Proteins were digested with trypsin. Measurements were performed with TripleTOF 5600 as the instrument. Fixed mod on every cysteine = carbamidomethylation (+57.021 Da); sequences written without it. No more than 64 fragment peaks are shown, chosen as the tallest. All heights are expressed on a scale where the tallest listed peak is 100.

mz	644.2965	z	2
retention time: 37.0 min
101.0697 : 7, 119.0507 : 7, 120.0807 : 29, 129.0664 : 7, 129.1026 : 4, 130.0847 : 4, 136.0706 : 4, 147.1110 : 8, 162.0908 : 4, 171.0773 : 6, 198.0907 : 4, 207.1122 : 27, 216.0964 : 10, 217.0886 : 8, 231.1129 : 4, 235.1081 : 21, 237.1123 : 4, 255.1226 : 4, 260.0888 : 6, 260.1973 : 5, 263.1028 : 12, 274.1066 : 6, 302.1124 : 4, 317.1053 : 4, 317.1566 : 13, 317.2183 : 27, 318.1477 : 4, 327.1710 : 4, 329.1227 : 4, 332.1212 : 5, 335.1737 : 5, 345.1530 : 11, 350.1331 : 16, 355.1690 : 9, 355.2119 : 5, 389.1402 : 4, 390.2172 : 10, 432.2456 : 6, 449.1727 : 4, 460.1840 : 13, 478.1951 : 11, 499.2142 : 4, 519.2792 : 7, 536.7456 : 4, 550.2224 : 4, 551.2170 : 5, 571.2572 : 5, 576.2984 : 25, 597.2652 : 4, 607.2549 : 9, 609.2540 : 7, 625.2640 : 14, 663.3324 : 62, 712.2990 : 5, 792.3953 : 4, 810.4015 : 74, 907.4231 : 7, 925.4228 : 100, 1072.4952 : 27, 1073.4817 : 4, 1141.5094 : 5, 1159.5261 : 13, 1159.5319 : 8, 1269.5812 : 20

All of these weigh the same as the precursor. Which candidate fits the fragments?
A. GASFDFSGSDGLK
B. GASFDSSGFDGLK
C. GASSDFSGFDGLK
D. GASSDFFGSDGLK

Candidate A: GASFDFSGSDGLK. Matched ions (b and y): 17 for A, 12 for B, 9 for C and 12 for D.

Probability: 99%
What each peak is: 147.11 [y1]; 260.20 [y2]; 317.22 [y3]; 432.25 [y4]; 519.28 [y5]; 576.30 [y6]; 663.33 [y7]; 810.40 [y8]; 925.42 [y9]; 1072.50 [y10]; 536.75 [y10²⁺]; 1159.53 [y11]; 129.07 [b2]; 216.10 [b3]; 478.20 [b5]; 625.26 [b6]; 712.30 [b7]; 129.10 [y1-H2O]; 130.08 [y1-NH3]; 792.40 [y8-H2O]; 907.42 [y9-H2O]; 1141.51 [y11-H2O]; 571.26 [y11-H2O²⁺]; 198.09 [b3-H2O]; 345.15 [b4-H2O]; 460.18 [b5-H2O]; 607.25 [b6-H2O]; 101.07 [a2]; 597.27 [a6]; 207.11 [internal SF-CO]; 235.11 [internal SF]; 260.09 [internal GSD]; 263.10 [internal FD]; 350.13 [internal SFD]; 120.08 [imm(F)]